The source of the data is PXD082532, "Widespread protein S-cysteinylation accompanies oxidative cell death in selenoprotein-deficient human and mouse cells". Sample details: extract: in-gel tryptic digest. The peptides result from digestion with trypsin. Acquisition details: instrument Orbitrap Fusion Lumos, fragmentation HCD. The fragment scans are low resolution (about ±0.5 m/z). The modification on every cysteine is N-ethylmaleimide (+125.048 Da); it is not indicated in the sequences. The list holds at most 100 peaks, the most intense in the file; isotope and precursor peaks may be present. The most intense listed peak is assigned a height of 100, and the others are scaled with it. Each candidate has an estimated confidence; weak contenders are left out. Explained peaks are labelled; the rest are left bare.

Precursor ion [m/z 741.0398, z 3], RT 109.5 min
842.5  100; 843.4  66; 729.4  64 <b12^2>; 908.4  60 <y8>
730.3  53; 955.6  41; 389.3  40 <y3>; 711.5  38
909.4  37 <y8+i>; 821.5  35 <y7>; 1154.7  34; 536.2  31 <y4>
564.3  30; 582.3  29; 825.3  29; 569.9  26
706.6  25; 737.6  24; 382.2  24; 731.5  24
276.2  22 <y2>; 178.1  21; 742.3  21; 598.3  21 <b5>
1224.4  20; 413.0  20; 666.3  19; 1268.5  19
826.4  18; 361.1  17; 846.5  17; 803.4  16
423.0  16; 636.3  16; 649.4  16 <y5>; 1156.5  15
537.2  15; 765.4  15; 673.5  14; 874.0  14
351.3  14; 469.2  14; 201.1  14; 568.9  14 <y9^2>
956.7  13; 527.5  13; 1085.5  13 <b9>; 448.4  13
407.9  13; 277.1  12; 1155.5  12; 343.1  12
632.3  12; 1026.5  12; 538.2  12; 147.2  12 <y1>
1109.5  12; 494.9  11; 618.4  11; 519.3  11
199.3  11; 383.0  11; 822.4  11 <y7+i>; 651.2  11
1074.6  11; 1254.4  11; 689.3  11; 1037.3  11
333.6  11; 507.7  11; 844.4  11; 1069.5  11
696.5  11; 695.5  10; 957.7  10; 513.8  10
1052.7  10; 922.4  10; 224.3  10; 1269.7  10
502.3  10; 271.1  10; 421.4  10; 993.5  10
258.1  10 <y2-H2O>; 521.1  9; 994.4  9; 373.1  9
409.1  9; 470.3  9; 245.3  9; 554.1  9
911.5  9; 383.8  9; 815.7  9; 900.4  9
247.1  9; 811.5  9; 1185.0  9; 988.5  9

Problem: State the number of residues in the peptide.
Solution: Residue count: 18.

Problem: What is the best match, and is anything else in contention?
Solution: M(ox)IHSLFLINCSGDIFLEK, probability 0.99

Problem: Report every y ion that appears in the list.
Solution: y1, y2, y3, y4, y5, y7, y8 and y9.

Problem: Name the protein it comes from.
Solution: AP-3 complex subunit mu-1 (AP3M1, Q9Y2T2, Homo sapiens), residues 1 to 18; number of other genes with the same peptide: 1.

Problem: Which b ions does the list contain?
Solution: b5, b9 and b12.